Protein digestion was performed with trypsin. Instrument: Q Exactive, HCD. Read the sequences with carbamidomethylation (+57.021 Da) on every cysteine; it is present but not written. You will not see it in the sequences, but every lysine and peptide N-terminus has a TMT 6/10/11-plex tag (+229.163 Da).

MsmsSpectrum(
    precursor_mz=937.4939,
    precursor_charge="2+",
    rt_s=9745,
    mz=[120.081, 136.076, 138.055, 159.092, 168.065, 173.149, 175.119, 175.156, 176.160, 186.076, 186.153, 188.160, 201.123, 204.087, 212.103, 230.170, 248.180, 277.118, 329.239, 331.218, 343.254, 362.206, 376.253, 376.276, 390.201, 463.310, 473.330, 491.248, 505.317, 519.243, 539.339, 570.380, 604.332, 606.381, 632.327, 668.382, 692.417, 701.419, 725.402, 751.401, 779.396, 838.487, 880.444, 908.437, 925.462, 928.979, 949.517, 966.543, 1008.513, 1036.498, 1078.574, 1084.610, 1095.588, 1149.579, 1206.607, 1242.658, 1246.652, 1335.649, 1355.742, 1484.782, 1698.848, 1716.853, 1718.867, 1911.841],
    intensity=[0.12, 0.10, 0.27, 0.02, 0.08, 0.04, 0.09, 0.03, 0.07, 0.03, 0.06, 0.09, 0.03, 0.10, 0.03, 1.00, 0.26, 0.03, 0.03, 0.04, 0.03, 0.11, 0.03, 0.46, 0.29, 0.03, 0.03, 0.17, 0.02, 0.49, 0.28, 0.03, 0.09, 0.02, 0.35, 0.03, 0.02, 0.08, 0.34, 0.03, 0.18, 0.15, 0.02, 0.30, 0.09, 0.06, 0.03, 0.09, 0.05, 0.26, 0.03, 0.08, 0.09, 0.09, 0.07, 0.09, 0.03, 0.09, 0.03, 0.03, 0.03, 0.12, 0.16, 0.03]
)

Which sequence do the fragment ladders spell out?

Precursor: m/z 937.4939; charge: 2+; neutral mass: 1872.973 Da.

y ladder from the C-terminus, baseline water + proton = 19.018:
y1 376.276: +357.258 = K(+229.16)
y2 539.339: +163.063 = Y
y3 668.382: +129.043 = E
y4 725.402: +57.020 = G
y5 838.487: +113.085 = L/I
y6 966.543: +128.056 = Q
y7 1095.588: +129.045 = E
y8 1242.658: +147.070 = F
y9 1355.742: +113.084 = L/I
y10 1484.782: +129.040 = E
Whole peptide (MH+) minus the last y ion: 389.20 = C(+57.02) with the terminal +229.16

b series, read from the N-terminus, starting from a proton (1.007):
b1 390.201: +389.194 = C(+57.02) with the terminal +229.16
b2 519.243: +129.042 = E
b3 632.327: +113.084 = L/I
b4 779.396: +147.069 = F
b5 908.437: +129.041 = E
b6 1036.498: +128.061 = Q
b7 1149.579: +113.081 = L/I
b8 1206.607: +57.028 = G
b9 1335.649: +129.042 = E
From: last b ion; to: whole peptide (MH+ - H2O); difference: 520.32 = a gap (could be K(+229.16) + Y, in either order)

The peptide comes out as CELFEQLGEYK, calculated mass 1872.970 Da. The steps do not tell L from I, so the letters chosen there are not shown by the ladders.

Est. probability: 99%
Marked peaks: Imm-F (120.08), Imm-Y (136.08), cleaved tag (230.17), internal FE (277.12), a1 (362.21), y1 (376.28), b1 (390.20), a2 (491.25), b2 (519.24), y2 (539.34), a3 (604.33), b3 (632.33), y3 (668.38), y4 (725.40), a4 (751.40), b4 (779.40), y5 (838.49), a5 (880.44), b5 (908.44), precursor-NH3++ (928.98), y6-NH3 (949.52), y6 (966.54), b6 (1036.50), y7 (1095.59), b7 (1149.58), b8 (1206.61), y8 (1242.66), b9 (1335.65), y9 (1355.74), y10 (1484.78)